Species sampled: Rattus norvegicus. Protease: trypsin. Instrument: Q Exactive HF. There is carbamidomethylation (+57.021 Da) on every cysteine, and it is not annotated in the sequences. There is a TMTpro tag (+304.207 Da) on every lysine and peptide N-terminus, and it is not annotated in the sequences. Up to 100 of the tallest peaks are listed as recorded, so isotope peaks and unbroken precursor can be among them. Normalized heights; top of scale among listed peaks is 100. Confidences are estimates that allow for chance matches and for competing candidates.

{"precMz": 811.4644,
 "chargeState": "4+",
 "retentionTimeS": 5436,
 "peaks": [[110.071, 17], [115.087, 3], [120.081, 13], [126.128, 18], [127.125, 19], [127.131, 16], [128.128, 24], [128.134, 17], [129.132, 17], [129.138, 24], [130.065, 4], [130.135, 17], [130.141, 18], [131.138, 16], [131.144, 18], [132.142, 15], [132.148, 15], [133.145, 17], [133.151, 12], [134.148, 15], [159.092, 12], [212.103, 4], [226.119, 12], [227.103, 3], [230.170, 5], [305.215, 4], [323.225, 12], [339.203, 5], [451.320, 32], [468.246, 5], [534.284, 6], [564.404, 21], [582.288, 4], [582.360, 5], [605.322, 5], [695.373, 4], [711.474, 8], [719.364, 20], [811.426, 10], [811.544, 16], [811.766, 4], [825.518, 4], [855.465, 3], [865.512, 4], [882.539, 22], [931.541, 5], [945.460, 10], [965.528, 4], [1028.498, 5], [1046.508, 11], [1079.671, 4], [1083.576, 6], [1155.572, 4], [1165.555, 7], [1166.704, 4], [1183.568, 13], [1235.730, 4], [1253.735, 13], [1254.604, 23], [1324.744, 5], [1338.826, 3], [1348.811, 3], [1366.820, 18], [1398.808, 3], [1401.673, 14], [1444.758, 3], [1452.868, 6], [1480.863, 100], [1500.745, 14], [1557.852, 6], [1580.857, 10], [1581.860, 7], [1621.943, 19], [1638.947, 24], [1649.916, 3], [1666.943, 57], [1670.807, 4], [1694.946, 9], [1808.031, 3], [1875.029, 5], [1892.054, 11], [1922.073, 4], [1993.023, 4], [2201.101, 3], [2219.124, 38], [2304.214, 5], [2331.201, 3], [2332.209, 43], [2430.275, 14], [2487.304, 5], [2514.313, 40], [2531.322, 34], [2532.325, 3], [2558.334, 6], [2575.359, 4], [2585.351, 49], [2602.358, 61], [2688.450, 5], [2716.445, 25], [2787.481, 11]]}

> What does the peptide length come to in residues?
Number of residues: 20.

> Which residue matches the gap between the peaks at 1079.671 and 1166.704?
Spacing 87.033 -> serine (S), residue mass 87.032.

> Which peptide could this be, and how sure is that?
KVNESSLNWPQLENIGNFIK 99%

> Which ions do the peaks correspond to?
  120.08 immonium F
  126.13 tag reporter
  127.13 tag reporter
  127.13 tag reporter
  128.13 tag reporter
  128.13 tag reporter
  129.13 tag reporter
  129.14 tag reporter
  130.14 tag reporter
  130.14 tag reporter
  131.14 tag reporter
  131.14 tag reporter
  132.14 tag reporter
  132.15 tag reporter
  133.15 tag reporter
  133.15 tag reporter
  134.15 tag reporter
  159.09 immonium W
  305.22 whole tag
  339.20 internal PQL
  451.32 y1
  468.25 internal PQLE
  564.40 y2
  582.29 internal PQLEN
  695.37 internal PQLENI
  711.47 y3
  825.52 y4
  865.51 y5-NH3
  882.54 y5
  1079.67 b4
  1166.70 b5
  1235.73 b6-H2O
  1253.74 b6
  1338.83 a7
  1348.81 b7-H2O
  1366.82 b7
  1452.87 a8
  1480.86 b8
  1638.95 a9
  1649.92 b9-NH3
  1666.94 b9
  1875.03 b11-NH3
  1892.05 b11